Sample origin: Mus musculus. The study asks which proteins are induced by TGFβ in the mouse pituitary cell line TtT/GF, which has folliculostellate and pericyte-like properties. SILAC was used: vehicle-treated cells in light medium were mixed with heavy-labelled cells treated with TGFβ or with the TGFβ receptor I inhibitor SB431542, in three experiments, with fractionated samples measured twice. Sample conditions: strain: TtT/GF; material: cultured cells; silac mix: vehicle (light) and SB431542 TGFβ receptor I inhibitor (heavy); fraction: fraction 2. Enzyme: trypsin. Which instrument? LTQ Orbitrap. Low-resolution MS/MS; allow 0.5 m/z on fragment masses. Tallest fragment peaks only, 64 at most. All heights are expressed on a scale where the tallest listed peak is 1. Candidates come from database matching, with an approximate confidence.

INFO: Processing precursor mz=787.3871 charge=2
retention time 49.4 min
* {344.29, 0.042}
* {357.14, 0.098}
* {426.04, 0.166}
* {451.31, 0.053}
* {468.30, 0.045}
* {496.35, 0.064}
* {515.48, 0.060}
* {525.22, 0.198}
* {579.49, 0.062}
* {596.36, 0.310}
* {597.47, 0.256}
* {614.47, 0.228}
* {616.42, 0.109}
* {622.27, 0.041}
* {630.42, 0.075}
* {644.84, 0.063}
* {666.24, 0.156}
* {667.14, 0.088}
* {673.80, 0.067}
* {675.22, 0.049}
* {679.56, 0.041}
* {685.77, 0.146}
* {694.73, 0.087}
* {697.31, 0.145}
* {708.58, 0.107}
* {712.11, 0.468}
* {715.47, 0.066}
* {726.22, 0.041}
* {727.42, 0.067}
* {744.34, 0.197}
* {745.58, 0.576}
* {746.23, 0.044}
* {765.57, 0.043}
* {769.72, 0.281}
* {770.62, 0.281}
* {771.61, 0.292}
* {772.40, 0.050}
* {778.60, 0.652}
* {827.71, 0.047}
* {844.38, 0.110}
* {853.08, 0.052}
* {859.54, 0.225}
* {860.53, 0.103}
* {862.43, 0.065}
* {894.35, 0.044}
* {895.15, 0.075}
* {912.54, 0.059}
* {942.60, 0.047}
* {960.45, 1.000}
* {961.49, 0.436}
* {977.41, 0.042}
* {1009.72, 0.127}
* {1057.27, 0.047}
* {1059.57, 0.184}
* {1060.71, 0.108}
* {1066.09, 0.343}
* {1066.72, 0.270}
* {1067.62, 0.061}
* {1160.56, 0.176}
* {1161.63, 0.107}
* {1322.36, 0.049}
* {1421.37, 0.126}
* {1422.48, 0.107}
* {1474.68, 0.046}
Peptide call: GEVQTVTFDTDEVK(+6)
Chance of being right: 99%
Modified residues: a heavy SILAC label on K14; Molecular formula: C61[13C]6H106N16O27; Precursor mass error: -1.2 ppm; Protein match: Collagen alpha-1(XII) chain (Col12a1, Q60847); Protein positions: 2630-2643; Taxon: Mus musculus
Ions assigned:
* 496.35 = y4
* 712.11 = y6
* 859.54 = y7
* 960.45 = y8
* 1059.57 = y9
* 1160.56 = y10
* 644.84 = y11++
* 694.73 = y12++
* 515.48 = b5
* 614.47 = b6
* 715.47 = b7
* 862.43 = b8
* 977.41 = b9
* 942.60 = y8-H2O
* 596.36 = b6-H2O
* 697.31 = b7-H2O
* 844.38 = b8-H2O
* 778.60 = precursor-H2O++
* 860.53 = y7 M+1
* 961.49 = y8 M+1
* 1060.71 = y9 M+1
* 1161.63 = y10 M+1